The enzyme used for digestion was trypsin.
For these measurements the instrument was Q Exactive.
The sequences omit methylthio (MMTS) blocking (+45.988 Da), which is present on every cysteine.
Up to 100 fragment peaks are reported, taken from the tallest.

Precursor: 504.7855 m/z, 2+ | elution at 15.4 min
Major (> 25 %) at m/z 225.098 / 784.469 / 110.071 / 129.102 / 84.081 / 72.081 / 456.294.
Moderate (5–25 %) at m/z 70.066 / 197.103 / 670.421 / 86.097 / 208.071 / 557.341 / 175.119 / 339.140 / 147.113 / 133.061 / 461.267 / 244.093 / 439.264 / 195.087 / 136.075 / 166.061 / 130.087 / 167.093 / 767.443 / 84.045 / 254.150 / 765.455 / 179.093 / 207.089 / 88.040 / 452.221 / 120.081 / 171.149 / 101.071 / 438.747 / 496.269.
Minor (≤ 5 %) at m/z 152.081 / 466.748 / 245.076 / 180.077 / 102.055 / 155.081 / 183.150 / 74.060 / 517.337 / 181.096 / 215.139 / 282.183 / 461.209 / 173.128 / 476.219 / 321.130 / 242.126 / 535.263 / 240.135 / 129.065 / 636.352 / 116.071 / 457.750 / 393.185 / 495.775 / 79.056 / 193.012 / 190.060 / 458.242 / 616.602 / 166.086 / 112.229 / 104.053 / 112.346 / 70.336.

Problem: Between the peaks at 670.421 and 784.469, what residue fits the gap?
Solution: Difference 114.048, in line with asparagine (N) (residue mass 114.043).

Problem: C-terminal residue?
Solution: Arginine [R].

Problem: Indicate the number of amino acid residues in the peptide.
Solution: The peptide has 9 residues.

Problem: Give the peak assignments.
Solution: 70.066 [immonium P]; 74.060 [immonium T]; 86.097 [immonium L/I]; 110.071 [immonium H]; 175.119 [y_1]; 197.103 [a_2]; 207.089 [b_2-H2O]; 215.139 [internal LT]; 225.098 [b_2]; 282.183 [internal PLA]; 321.130 [b_3-H2O]; 339.140 [b_3]; 439.264 [y_4-NH3]; 452.221 [b_4]; 456.294 [y_4]; 461.267 [y_8(2+)]; 495.775 [parent-H2O(2+)]; 496.269 [parent-NH3(2+)]; 535.263 [b_5-H2O]; 557.341 [y_5]; 670.421 [y_6]; 767.443 [y_7-NH3]; 784.469 [y_7]

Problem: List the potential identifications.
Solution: SHNLTPLAR
Match confidence: very strong
Lower-ranked matches: none